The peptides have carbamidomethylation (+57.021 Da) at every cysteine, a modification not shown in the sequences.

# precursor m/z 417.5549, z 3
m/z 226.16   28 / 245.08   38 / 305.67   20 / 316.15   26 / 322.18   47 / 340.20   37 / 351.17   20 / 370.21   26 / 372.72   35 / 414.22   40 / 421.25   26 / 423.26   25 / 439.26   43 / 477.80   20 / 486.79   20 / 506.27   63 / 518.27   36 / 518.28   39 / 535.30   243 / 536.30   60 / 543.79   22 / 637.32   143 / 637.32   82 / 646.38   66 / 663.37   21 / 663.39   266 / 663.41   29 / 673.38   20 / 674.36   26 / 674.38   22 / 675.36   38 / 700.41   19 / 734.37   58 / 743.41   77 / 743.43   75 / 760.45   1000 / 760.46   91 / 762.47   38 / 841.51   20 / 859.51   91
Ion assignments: 322.18: y2 +FR; 421.25: y3 +V; 535.30: y4 +N; 663.39: y5 +K; 760.45: y6 +P; 859.51: y7 +V; 518.28: y4-NH3; 646.38: y5-NH3; 743.43: y6-NH3; 543.79: y9-NH3^2; 245.08: int. DE; 340.20: int. PKN
Candidates, best first:
1) FDEVPKNVFR [firm]
Modifications: none; Elemental formula: C58H87N15O16; Calculated mass: 1249.6455 Da; Explained intensity: 63%; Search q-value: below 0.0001; Observed mass: 1249.643 Da; Order not fixed by the main ion series: F1-E3, F9-R10

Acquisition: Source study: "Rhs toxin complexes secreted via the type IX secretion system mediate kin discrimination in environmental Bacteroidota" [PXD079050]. Sample: Chryseobacterium nematophagum. Recorded for this sample: material: culture supernatant (secreted proteins); time: overnight culture; extract: TCA precipitation. Enzyme: trypsin. Spectra were acquired on timsTOF HT.